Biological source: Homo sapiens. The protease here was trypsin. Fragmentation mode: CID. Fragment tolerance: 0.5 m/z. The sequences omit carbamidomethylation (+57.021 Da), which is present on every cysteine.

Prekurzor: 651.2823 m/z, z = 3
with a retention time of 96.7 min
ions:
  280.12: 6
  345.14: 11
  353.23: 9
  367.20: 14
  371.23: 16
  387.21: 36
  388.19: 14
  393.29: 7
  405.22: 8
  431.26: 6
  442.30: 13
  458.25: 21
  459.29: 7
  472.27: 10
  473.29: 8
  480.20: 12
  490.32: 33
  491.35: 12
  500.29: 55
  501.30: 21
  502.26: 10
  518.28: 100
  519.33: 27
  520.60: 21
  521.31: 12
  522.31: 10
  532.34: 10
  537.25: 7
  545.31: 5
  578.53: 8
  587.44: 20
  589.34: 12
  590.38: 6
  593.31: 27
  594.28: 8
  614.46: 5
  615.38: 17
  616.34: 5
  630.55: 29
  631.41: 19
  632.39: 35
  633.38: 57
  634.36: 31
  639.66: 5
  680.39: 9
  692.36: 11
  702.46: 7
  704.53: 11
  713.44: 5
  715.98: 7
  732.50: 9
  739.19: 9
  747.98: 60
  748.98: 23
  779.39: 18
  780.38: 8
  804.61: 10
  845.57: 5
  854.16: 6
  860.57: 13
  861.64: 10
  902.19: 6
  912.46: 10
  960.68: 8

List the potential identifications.
ACLISM(+15.99)GYNM(+15.99)GEAEFAR - almost certain

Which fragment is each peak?
y3 = 393.29 | y5 = 593.31 | y7 = 779.39 | y9++ = 520.60 | y12++ = 704.53 | y13++ = 747.98 | y14++ = 804.61 | b3 = 345.14 | b4 = 458.25 | b5 = 545.31 | b6 = 692.36 | b8 = 912.46 | b10++ = 587.44 | b12++ = 680.39 | b13++ = 715.98 | b4 M+1 = 459.29 | y5 M+1 = 594.28

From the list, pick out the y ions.
y3, y5, y7, y9, y12, y13 and y14.